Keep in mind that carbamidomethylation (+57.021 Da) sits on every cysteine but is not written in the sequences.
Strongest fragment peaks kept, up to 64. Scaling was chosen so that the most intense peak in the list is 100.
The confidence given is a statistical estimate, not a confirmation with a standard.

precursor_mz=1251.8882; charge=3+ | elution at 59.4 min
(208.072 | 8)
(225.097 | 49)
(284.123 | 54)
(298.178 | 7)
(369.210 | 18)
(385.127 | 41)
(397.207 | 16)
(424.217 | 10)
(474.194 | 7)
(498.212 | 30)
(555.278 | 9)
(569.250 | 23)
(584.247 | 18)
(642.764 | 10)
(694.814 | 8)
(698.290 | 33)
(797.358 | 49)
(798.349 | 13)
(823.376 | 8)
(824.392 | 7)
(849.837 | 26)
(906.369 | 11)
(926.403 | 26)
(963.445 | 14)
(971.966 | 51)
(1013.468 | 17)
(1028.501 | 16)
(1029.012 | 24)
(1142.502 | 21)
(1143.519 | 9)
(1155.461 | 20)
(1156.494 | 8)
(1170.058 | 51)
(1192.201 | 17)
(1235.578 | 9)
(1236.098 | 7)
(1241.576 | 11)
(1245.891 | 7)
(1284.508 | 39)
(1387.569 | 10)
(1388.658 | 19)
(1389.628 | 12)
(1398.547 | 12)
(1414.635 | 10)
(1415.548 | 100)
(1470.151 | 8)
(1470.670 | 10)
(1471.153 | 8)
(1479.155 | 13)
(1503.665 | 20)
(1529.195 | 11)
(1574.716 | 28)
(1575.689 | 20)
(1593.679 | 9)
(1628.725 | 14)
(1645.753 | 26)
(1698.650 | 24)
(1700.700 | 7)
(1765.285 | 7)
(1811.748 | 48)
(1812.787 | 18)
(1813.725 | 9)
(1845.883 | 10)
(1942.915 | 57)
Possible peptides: {"SHCIAEVENDEMPADLPSLAADFVESKDVCKNY": "99%"}
Modifications: only the fixed ones; Chemical formula: C159H245N41O58S3; Calculated monoisotopic mass: 3752.6644 Da; Matched intensity: 81%; Backbone bonds with an ion: 22 of 32; Source protein: Albumin (ALB, P02768); Protein positions: 311-343; Neutral mass: 3752.643 Da
Marked peaks:
- 225.097: b2
- 284.123: internal-PAD
- 369.210: internal-PSLA
- 385.127: b3
- 397.207: internal-PADL
- 424.217: y3
- 498.212: b4
- 555.278: internal-PSLAAD
- 569.250: b5
- 584.247: y4
- 642.764: b11²⁺
- 698.290: b6
- 797.358: b7
- 798.349: y6
- 823.376: y14²⁺
- 849.837: b15²⁺
- 906.369: b16²⁺
- 926.403: b8
- 963.445: y17-NH3²⁺
- 971.966: y17²⁺
- 1013.468: y8
- 1028.501: y18²⁺
- 1142.502: y9
- 1155.461: b10
- 1170.058: y21²⁺
- 1235.578: y22²⁺
- 1241.576: y10
- 1245.891: parent-H2O³⁺
- 1284.508: b11
- 1388.658: y11
- 1415.548: b12
- 1470.151: b27-NH3²⁺
- 1479.155: y26²⁺
- 1503.665: y12
- 1574.716: y13
- 1628.725: y29²⁺
- 1645.753: y14
- 1698.650: b15
- 1765.285: y31²⁺
- 1811.748: b16
- 1942.915: y17

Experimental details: Sample origin: Homo sapiens. Fragmentation = HCD.